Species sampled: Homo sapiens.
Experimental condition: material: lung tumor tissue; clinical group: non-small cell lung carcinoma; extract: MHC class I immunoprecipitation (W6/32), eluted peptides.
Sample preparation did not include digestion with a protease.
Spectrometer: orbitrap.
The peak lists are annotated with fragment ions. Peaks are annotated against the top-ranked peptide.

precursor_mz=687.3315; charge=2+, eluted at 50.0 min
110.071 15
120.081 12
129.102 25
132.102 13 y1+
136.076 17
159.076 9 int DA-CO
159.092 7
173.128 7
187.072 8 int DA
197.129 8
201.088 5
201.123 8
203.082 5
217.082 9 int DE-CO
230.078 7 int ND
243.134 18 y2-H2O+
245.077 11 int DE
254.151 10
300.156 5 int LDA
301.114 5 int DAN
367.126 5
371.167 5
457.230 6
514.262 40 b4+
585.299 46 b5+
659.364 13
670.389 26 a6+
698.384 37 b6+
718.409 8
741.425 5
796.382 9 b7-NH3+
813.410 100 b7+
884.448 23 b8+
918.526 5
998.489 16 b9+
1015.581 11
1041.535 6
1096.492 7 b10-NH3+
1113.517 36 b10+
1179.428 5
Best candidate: RELDALDANDEL
ID confidence: confident
Error: +1.0 ppm | Matched intensity: 69% | From protein: ATP-dependent RNA helicase A (DHX9, Q08211) | Location: 837-848 | Organism: Homo sapiens | Order not fixed by the main ion series: R1-D4